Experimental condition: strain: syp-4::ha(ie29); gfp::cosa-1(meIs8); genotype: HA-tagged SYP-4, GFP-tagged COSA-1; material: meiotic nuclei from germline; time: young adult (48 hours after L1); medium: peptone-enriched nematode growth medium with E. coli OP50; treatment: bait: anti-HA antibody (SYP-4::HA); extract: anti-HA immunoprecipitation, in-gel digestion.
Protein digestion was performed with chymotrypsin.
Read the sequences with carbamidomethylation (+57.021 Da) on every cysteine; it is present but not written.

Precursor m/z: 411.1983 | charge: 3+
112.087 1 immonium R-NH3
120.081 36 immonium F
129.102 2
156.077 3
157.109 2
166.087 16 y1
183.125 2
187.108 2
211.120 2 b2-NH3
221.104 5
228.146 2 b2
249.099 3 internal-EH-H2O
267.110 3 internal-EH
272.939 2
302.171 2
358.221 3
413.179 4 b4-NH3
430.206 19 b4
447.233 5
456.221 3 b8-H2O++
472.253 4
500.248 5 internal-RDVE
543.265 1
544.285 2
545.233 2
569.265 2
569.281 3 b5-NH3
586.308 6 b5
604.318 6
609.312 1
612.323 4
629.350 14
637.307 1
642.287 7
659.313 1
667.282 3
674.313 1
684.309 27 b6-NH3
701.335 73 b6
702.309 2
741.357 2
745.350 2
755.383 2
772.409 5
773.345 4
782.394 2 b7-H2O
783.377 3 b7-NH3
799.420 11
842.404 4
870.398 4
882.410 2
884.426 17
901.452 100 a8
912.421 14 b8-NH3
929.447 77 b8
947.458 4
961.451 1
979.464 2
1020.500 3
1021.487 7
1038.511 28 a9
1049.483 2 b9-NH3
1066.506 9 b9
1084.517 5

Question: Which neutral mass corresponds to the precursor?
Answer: With 1.00728 as the proton mass, (m/z − 1.00728) × 3 = 1230.573 Da.

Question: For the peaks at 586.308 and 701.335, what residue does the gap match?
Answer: The gap is 115.027, which matches aspartate (D), residue mass 115.027.

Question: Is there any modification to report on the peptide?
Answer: No, none.

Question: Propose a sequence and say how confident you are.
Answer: RASDRDVEHF (confidence 0.99)

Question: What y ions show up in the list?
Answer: y1.

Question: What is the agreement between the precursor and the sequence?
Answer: The mass error is -0.9 ppm, as the calculated m/z is 411.1987.